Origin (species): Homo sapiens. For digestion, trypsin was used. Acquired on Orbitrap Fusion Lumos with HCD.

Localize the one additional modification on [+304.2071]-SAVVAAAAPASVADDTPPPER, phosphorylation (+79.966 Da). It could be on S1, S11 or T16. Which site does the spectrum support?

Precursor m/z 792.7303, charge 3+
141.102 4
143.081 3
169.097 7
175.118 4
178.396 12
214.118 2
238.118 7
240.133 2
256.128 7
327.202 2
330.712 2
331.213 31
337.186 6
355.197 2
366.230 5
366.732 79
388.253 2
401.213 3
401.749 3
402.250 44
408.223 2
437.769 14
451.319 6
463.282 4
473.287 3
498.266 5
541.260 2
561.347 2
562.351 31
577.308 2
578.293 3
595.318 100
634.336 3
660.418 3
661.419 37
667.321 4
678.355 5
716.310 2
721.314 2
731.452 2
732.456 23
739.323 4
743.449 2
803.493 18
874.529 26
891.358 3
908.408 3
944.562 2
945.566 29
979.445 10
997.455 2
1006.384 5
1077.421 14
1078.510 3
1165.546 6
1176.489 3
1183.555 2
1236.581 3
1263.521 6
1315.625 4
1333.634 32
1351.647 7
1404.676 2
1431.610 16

The modification must be on T16, not on S11, to fit y7 at 891.358, y8 at 1006.384 and y9 at 1077.421. Fits T16, not S1: b3 at 562.351, b4 at 661.419 and b8 at 945.566. The modification resides on T16; written in full, [+304.2071]-SAVVAAAAPASVADDT[+79.9663]PPPER.

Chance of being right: 99%
Identified fragments: 175.12: y1, 401.21: y3, 498.27: y4, 595.32: y5, 891.36: y7, 1006.38: y8, 1077.42: y9, 1176.49: y10, 1263.52: y11, 1431.61: y13, 716.31: y13++, 463.28: b2, 562.35: b3, 661.42: b4, 732.46: b5, 803.49: b6, 874.53: b7, 945.57: b8, 577.31: y5-H2O, 578.29: y5-NH3, 678.36: y6-H3PO4, 908.41: y8-H3PO4, 979.45: y9-H3PO4, 1078.51: y10-H3PO4, 1165.55: y11-H3PO4, 1236.58: y12-H3PO4, 1333.63: y13-H3PO4, 667.32: y13-H3PO4++, 1404.68: y14-H3PO4, 141.10: internal AP-CO, 143.08: internal AA, 169.10: internal AP, 214.12: internal AAA, 238.12: internal PAS-H2O, 240.13: internal AAP, 256.13: internal PAS, 355.20: internal PASV, 541.26: internal PASVAD